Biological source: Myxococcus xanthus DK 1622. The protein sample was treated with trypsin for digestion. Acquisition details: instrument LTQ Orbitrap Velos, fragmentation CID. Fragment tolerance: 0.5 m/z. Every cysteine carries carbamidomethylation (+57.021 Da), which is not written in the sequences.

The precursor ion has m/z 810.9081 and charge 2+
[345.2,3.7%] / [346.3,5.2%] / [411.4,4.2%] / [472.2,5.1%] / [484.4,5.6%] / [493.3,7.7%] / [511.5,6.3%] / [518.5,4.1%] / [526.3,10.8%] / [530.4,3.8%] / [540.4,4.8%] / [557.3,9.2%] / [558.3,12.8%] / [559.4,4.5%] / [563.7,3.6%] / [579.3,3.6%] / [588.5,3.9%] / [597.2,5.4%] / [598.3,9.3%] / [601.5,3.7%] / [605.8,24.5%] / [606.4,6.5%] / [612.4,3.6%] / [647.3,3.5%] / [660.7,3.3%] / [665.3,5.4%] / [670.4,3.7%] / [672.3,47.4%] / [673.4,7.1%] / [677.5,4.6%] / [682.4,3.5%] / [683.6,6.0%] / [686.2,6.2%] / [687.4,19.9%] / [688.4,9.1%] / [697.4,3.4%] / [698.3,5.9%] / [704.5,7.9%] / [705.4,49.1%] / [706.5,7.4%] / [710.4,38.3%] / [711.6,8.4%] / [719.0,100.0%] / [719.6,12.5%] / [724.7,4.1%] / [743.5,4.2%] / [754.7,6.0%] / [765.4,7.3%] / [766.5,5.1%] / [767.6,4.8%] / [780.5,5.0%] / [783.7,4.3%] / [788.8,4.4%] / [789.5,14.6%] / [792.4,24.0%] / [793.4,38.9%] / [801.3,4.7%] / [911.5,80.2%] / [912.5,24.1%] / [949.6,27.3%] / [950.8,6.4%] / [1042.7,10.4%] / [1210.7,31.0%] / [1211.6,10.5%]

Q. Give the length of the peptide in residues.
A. 16 residues in total.

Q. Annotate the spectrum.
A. [(672.3, "y6"), (743.5, "y7 +A"), (911.5, "y9 +PA"), (1042.7, "y10 +M"), (1210.7, "y12 +PA"), (605.8, "y12 2+"), (670.4, "y13 2+ +E"), (719.0, "y14 2+ +P"), (411.4, "b4"), (579.3, "b6 +PA"), (710.4, "b7 +M"), (949.6, "b10 +PAA"), (558.3, "y5-NH3"), (789.5, "b8-H2O"), (682.4, "a7"), (557.3, "y5-H2O or y11 2+"), (559.4, "y5-NH3 iso1"), (673.4, "y6 iso1"), (912.5, "y9 iso1"), (950.8, "b10 iso1"), (1211.6, "y12 iso1")]

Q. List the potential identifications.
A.
1. IAPEPAMPAAPPSESR | 0.99

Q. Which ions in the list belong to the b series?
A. b4, b6, b7 and b10.

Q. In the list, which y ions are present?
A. y6, y7, y9, y10, y12, y13 and y14.

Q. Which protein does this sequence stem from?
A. Valine--tRNA ligase (valS, Q1D3Z2), residues 931 to 946.

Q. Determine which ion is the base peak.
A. The peak at m/z 719.0 is the ion y14 2+, which here means the last 14 residues (PEPAMPAAPPSESR), charge 2+.